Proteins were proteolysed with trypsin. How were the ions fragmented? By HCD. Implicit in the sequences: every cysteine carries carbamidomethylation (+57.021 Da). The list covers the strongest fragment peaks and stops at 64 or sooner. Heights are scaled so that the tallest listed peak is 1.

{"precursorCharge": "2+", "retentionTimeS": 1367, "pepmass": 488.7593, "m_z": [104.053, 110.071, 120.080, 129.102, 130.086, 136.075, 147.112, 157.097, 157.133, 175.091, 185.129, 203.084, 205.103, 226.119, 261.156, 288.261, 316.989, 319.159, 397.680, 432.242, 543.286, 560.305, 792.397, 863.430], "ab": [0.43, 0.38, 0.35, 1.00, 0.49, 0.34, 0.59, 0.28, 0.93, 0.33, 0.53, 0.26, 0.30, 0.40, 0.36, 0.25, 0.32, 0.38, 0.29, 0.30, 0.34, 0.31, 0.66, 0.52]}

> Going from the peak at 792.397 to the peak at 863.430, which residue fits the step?
The peaks are 71.033 apart, matching alanine (A) with residue mass 71.037.

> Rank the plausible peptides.
IATMQIDGK (very high, 99%)

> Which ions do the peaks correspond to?
104.053 M immonium; 129.102 y(1)-H2O; 130.086 y(1)-NH3; 147.112 y(1); 157.133 a(2); 185.129 b(2); 319.159 y(3); 432.242 y(4); 543.286 y(5)-NH3; 560.305 y(5); 792.397 y(7); 863.430 y(8)

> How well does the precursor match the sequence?
Theoretical m/z 488.7602; mass error -1.9 ppm.

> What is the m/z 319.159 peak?
m/z 319.159 is assigned as y(3), that is, the last 3 residues (DGK), charge 1+.

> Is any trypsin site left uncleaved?
No, none.

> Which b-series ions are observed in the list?
b2.